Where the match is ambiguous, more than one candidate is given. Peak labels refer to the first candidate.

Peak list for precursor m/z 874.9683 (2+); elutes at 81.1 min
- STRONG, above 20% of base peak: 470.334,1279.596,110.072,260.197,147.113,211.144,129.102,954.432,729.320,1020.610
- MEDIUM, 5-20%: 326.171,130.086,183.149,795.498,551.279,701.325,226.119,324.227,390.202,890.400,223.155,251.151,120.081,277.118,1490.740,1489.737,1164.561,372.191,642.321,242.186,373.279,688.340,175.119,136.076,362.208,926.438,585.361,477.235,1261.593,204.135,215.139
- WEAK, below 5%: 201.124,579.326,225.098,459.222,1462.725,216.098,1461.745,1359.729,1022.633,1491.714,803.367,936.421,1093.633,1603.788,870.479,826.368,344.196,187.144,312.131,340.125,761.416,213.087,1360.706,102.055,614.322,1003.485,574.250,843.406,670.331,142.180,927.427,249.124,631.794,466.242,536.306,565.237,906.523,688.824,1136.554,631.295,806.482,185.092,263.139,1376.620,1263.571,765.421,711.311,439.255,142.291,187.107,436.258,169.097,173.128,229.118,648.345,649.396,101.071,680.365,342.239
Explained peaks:
101.071  imm(Q)
110.072  imm(H)
120.081  imm(F)
129.102  y1-H2O
130.086  y1-NH3
147.113  y1
173.128  internal IS-CO
183.149  internal PI-CO
185.092  internal DP-CO
187.144  internal TI-CO
201.124  internal IS
211.144  internal PI
213.087  internal DP
215.139  internal TI
226.119  internal PQ
229.118  internal ID
242.186  y2-H2O
249.124  a2
260.197  y2
277.118  b2
324.227  internal PLL
326.171  internal PID
340.125  internal SDH
362.208  a3
372.191  b3-H2O
373.279  y3
390.202  b3
436.258  internal PQPI
439.255  internal IDPL
459.222  b4-H2O
470.334  y4
477.235  b4
536.306  internal PIDPL
551.279  internal PQPID
574.250  b5-H2O
585.361  y5
631.295  b11-H2O(2+)
631.794  b11-NH3(2+)
649.396  internal PIDPLL
680.365  y12(2+)
688.824  b12(2+)
701.325  a6
711.311  b6-H2O
729.320  b6
795.498  y7
826.368  b7
906.523  y8-NH3
926.438  a8
936.421  b8-H2O
954.432  b8
1020.610  y9
1164.561  b10
1261.593  b11-H2O
1279.596  b11
1359.729  y12
1461.745  a13
1489.737  b13
1490.740  b13+i
Match: (fo)-FTISDHPQPIDPLLK
Est. probability: 85%
Other contenders: other (15%)
Modified residues: formylation on the N-terminus
Formula: C81H125N19O24
Error: +4.3 ppm
Share of listed intensity explained: 81%
Cleavages seen: 11 of 14
Protein match: Cullin-associated NEDD8-dissociated protein 1 (CAND1, Q86VP6)
Species: Homo sapiens
Order taken from the database: F1-T2, D5-H6, P9-I10

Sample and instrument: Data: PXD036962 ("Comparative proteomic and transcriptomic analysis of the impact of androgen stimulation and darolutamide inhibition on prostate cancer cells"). The biological material was derived from Homo sapiens. The sample: strain: VCaP; material: prostate cancer cell line. The peptides come from proteins digested with trypsin. Run on Q Exactive Plus, fragmented with HCD.